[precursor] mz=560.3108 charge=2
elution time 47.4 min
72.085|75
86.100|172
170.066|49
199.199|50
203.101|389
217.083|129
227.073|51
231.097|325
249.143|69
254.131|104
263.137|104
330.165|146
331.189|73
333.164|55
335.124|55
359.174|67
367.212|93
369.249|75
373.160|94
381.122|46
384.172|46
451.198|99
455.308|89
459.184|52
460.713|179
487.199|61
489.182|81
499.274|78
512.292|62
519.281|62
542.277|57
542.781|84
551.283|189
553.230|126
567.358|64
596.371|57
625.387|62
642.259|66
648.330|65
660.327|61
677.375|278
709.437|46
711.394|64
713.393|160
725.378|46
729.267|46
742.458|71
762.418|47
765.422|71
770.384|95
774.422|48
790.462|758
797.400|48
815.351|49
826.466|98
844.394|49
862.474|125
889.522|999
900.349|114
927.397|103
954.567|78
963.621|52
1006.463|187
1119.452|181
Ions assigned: 677.38 y5, 790.46 y6 +L, 889.52 y7 +V, 231.10 b2 +TE, 330.17 b3 +V, 713.39 b6 +LNR, 203.10 a2, 512.29 int. NRIQ
Call: TEVLNRIQF (confidence 0.99)
Modifications: none; Elemental formula: C50H82N14O15; Intensity explained: 41%; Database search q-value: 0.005; Protein match: Exportin-6 (XPO6, Q96QU8); Organism: Homo sapiens; Neutral mass: 1118.607 Da

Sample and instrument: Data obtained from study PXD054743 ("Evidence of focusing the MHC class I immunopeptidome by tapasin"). Species sampled: Homo sapiens. Experimental condition: strain: LCL 721.220; material: B-lymphoblast cell line; genotype: HLA-B*44:05 with tapasin; extract: MHC class I immunoaffinity purified peptides, acid eluted; fraction: 1. Protease treatment was omitted before the peptides were measured. The data come from TripleTOF 5600.